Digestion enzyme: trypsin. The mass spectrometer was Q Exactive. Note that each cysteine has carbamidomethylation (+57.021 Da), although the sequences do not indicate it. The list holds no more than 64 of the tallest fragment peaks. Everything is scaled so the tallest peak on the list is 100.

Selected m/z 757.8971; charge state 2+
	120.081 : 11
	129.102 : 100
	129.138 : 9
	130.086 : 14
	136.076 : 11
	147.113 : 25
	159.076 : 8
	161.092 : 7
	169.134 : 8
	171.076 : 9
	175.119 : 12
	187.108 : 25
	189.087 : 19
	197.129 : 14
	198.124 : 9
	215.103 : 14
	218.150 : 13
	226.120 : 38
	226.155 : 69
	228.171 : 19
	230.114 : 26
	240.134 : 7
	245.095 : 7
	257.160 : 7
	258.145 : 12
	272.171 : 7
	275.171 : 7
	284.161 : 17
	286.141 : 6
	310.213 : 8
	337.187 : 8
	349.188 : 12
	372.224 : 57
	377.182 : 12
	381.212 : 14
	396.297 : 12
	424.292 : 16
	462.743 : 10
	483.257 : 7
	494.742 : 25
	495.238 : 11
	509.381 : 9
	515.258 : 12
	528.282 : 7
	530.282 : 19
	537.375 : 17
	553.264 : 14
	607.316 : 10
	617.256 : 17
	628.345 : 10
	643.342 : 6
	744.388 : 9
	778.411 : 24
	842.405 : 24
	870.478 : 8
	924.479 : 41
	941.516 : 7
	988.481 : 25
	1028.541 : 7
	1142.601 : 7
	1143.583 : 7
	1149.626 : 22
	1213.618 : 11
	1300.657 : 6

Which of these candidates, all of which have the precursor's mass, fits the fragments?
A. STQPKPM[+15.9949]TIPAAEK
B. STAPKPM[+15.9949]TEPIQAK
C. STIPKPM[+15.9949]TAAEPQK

Which one? C, STIPKPM[+15.9949]TAAEPQK.

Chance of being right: 99%
Peak labels: 129.10 -> y1-H2O | 372.22 -> y3 | 924.48 -> y9-CH4SO | 494.74 -> y9^2 | 147.11 -> y1 | 988.48 -> y9 | 1149.63 -> y11-CH4SO | 189.09 -> b2 | 284.16 -> b3-H2O | 617.26 -> int PM[+15.9949]TAAE | 130.09 -> y1-NH3 | 381.21 -> b4-H2O | 258.15 -> y2-NH3 | 1213.62 -> y11 | 462.74 -> y9-CH4SO^2 | 607.32 -> y11^2 | 171.08 -> b2-H2O | 744.39 -> y7 | 483.26 -> y4-H2O | 275.17 -> y2 | 257.16 -> y2-H2O | 161.09 -> a2 | 643.34 -> y6
Apparently also in the isolation window: DVASNSANKIENPR (2+), giving 175.12 -> y1 | 215.10 -> b2 | 272.17 -> y2 | 286.14 -> b3 | 515.26 -> y4 | 628.35 -> y5 | 870.48 -> y7 | 941.52 -> y8 | 1300.66 -> y12